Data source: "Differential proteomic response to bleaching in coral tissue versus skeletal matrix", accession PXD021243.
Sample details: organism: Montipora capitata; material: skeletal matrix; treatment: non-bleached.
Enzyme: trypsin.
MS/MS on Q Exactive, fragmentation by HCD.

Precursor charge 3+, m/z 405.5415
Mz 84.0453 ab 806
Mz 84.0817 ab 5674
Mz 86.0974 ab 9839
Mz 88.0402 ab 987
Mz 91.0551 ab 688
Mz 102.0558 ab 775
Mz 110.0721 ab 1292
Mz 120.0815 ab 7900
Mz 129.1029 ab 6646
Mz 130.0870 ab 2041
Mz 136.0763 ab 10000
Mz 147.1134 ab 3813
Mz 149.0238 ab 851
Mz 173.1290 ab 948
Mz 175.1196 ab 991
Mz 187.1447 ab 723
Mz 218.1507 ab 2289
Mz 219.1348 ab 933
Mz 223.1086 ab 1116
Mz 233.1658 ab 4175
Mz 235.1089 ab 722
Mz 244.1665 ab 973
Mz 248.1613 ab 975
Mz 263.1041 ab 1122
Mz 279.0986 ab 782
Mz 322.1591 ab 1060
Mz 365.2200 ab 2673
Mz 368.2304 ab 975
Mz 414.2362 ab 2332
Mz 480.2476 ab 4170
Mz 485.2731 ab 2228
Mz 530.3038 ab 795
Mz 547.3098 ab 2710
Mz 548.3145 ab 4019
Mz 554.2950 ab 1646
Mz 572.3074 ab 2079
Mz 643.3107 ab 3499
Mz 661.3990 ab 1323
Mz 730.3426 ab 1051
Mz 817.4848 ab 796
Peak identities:
84.0817 imm. K-NH3
86.0974 imm. L/I
88.0402 imm. D
120.0815 imm. F
129.1029 y1-H2O
130.0870 y1-NH3
136.0763 imm. Y
147.1134 y1
218.1507 y2
235.1089 internal N[Deamidated]F-CO
263.1041 internal N[Deamidated]F
279.0986 internal YN[Deamidated]
322.1591 y5++
365.2200 y3
414.2362 b4
480.2476 y4
485.2731 b5
554.2950 b6-H2O
572.3074 b6
643.3107 y5
730.3426 y6
Ranking:
1. KLGDASYN[Deamidated]FAK: high
Calculated mass: 1213.5979 Da; Precursor mass error: +3.9 ppm; Matched intensity: 74%; Cleavages seen: 7 of 10; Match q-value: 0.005; Observed mass: 1213.603 Da